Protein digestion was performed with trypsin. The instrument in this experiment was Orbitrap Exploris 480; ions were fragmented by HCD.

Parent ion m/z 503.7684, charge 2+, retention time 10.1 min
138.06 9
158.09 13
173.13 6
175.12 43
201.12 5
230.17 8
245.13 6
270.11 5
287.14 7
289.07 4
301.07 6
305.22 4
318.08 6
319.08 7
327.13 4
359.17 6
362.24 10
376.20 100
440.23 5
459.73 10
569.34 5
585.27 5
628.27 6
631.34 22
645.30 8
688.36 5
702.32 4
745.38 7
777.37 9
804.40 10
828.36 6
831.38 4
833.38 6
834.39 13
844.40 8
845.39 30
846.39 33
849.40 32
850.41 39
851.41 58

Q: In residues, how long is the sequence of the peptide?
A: The peptide has 8 residues.

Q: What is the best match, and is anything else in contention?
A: [TMTpro]-GPGDGGSR - confident, 98%

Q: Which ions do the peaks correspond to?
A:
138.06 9 ?
158.09 13 y1-NH3
173.13 6 ?
175.12 43 y1
201.12 5 ?
230.17 8 ?
245.13 6 y2-NH3
270.11 5 internal PGD
287.14 7 ?
289.07 4 ?
301.07 6 ?
305.22 4 tag ion
318.08 6 ?
319.08 7 ?
327.13 4 internal PGDG
359.17 6 y4-NH3
362.24 10 b1
376.20 100 y4
440.23 5 ?
459.73 10 ?
569.34 5 ?
585.27 5 ?
628.27 6 y7-NH3
631.34 22 b4
645.30 8 y7
688.36 5 b5
702.32 4 ?
745.38 7 b6
777.37 9 ?
804.40 10 ?
828.36 6 ?
831.38 4 ?
833.38 6 ?
834.39 13 ?
844.40 8 ?
845.39 30 ?
846.39 33 ?
849.40 32 ?
850.41 39 ?
851.41 58 ?

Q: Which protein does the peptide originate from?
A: Eukaryotic translation initiation factor 4B (Eif4b, Q8BGD9), residues 546 to 553.

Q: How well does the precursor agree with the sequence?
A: The theoretical m/z is 503.7655, which gives an error of +5.8 ppm.

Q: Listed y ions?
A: y1, y4 and y7.